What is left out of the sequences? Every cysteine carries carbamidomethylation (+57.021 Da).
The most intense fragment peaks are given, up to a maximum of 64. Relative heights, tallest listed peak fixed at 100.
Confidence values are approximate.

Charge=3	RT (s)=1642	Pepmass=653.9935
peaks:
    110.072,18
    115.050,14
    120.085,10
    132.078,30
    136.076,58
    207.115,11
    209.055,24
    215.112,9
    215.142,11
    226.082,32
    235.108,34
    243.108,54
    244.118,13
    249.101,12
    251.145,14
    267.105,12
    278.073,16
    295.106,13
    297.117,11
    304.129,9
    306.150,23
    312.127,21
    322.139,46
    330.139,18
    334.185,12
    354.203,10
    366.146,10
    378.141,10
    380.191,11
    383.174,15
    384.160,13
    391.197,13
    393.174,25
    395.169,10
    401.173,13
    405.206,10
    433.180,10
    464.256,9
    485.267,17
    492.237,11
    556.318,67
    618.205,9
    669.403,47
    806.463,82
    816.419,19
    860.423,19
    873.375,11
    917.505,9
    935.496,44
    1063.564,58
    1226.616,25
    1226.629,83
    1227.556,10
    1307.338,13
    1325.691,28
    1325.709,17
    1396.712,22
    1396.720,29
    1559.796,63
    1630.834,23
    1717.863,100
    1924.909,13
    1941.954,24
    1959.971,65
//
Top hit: NQSAYAVYQEHLANRPV 0.99
Modified residues: none
Calculated monoisotopic mass: 1958.9599 Da
Mass error: -0.6 ppm
Share of listed intensity explained: 68%
Cleavages seen: 12 of 16
Termini: one end was not made by the enzyme
Assigned peaks: imm. H = 110.072, imm. Y = 136.076, a2 = 215.112, y2 = 215.142, b2-NH3 = 226.082, int. AY = 235.108, b2 = 243.108, int. SAY-H2O = 304.129, b3-H2O = 312.127, int. SAY = 322.139, b3 = 330.139, int. EHL = 380.191, int. VYQ = 391.197, int. SAYA = 393.174, int. QEH = 395.169, b4 = 401.173, y5 = 556.318, y6 = 669.403, y7 = 806.463, y8-H2O = 917.505, y8 = 935.496, y9 = 1063.564, y10 = 1226.629, y11 = 1325.691, y12 = 1396.720, y13 = 1559.796, y14 = 1630.834, y15 = 1717.863, precursor = 1959.971

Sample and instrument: Phosphopeptide analysis by LC-MS/MS on a TripleTOF 5600; identification with Mascot and label-free quantification with Skyline. Recorded for this sample: organism: Physcomitrella patens. The protein sample was treated with trypsin for digestion. The instrument used was TripleTOF 5600.